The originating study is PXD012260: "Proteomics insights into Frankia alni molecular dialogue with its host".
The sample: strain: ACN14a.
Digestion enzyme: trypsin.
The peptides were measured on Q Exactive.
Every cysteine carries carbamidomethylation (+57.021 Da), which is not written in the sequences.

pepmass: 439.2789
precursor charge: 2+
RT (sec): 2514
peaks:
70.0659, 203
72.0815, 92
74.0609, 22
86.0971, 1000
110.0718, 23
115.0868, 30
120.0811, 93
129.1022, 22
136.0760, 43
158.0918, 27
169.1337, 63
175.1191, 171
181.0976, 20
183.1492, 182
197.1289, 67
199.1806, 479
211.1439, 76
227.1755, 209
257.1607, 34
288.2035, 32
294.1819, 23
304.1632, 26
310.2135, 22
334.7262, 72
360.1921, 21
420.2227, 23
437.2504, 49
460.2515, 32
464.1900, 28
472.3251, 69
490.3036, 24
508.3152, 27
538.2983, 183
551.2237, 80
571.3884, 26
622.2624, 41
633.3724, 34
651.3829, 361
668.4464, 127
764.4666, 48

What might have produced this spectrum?
ILLTYVR - secure, 99%

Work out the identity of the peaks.
ion	m/z
immonium V	72.0815
immonium T	74.0609
immonium L/I	86.0971
immonium Y	136.0760
y1-NH3	158.0918
y1	175.1191
a2	199.1806
b2	227.1755
y2-NH3	257.1607
y3-NH3	420.2227
y3	437.2504
y4	538.2983
y5-H2O	633.3724
y5	651.3829
y6	764.4666
Another precursor seems to contribute: VPLPTLAASCER (3+, m/z 438.57): b2 197.1289, y2 304.1632, b3 310.2135, y3 464.1900, b5 508.3152, y4 551.2237, y5 622.2624